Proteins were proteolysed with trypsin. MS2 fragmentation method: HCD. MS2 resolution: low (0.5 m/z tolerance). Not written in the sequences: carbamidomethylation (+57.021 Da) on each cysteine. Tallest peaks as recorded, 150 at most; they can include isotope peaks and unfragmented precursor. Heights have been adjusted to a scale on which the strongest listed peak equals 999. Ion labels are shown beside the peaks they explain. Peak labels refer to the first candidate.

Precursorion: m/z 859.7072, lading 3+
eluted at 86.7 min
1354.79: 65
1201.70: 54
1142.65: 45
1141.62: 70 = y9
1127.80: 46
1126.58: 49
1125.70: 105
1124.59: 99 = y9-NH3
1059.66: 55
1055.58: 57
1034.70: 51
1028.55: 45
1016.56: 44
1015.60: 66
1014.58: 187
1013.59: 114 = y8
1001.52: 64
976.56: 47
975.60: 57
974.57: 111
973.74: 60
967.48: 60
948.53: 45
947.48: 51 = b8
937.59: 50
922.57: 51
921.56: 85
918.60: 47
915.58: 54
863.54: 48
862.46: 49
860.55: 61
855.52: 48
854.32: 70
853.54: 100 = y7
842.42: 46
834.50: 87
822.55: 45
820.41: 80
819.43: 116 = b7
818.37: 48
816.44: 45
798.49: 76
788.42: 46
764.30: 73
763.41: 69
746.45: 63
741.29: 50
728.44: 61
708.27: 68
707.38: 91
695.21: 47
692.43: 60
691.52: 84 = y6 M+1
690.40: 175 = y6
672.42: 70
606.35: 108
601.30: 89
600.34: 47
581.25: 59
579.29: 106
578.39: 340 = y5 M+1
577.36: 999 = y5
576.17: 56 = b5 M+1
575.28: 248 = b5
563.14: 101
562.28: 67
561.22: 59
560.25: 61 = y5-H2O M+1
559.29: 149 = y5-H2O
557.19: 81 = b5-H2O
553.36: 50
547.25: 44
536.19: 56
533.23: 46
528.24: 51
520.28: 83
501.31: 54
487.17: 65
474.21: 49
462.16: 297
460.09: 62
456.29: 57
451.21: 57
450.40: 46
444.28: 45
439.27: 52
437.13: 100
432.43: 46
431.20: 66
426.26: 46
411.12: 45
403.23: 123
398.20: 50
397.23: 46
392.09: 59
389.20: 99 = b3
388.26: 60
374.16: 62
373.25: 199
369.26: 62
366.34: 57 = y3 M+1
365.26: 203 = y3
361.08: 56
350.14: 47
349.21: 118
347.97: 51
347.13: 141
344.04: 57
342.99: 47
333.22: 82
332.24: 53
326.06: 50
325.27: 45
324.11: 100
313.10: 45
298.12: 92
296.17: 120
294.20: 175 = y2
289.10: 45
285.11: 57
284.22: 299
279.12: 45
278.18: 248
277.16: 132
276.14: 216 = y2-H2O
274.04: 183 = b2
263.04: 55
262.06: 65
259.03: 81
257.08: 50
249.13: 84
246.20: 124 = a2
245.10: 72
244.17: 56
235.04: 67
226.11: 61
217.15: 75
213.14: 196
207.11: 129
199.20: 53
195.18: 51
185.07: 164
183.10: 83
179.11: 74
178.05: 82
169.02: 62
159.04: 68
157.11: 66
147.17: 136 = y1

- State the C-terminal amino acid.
  K, that is, lysine.

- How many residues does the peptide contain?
  Length: 21 residues.

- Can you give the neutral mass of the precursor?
  From (m/z − 1.00728) × 3 we get 2576.100 Da.

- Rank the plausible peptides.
  1. ICDADPFQM[Oxidation]ENVQCYLPDAFK (confidence 99%)

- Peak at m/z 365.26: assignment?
  The ion y3 gives the peak at m/z 365.26; it corresponds to the last 3 residues (AFK), charge 1+.

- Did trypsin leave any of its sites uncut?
  None were missed.